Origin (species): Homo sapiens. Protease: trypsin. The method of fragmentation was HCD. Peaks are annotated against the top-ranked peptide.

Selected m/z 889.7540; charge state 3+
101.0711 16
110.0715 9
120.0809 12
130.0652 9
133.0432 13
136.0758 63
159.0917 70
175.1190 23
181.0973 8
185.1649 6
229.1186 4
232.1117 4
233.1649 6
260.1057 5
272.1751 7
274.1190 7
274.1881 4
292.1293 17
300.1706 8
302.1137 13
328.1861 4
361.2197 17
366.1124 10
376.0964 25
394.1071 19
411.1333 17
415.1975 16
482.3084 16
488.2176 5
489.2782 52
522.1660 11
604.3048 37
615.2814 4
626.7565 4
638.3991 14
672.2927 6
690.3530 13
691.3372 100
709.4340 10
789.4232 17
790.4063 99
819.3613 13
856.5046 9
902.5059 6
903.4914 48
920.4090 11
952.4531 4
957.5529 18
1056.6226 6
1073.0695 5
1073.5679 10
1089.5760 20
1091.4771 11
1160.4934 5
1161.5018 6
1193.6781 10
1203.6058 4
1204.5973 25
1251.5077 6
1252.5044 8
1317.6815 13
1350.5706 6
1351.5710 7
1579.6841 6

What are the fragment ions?
175.1190: y_1 +R, 274.1881: y_2 +V, 361.2197: y_3 +S, 489.2782: y_4 +Q, 604.3048: y_5 +N(+0.98), 691.3372: y_6 +S, 790.4063: y_7 +V, 903.4914: y_8 +L, 1089.5760: y_9 +W, 1204.5973: y_10 +D, 1317.6815: y_11 +I, 672.2927: b_5, 819.3613: b_6 +F, 920.4090: b_7 +T, 1091.4771: b_9 +GN, 1251.5077: b_10 +C(+57.02), 1350.5706: b_11 +V, 233.1649: a_2, 229.1186: internal ID, 232.1117: internal C(+57.02)V-CO, 260.1057: internal C(+57.02)V, 272.1751: internal WL-CO, 274.1190: internal DW-CO, 300.1706: internal WL, 302.1137: internal DW, 328.1861: internal VID, 415.1975: internal IDW, 488.2176: internal C(+57.02)VID, 101.0711: immonium Q, 110.0715: immonium H, 120.0809: immonium F, 133.0432: immonium C(cam), 159.0917: immonium W, 1252.5044: b_10 isotope, 1351.5710: b_11 isotope

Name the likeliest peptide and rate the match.
IFNHC(+57.02)FTGNC(+57.02)VIDWLVSN(+0.98)QSVR (95%)

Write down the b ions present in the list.
b5, b6, b7, b9, b10 and b11.

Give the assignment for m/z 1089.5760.
m/z 1089.5760: y_9, the last 9 residues (WLVSNQSVR), charge 1+.

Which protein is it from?
Pleckstrin (PLEK, P08567), residues 151 to 172.

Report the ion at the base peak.
The signal at m/z 691.3372 corresponds to y_6, namely the last 6 residues (SNQSVR), charge 1+.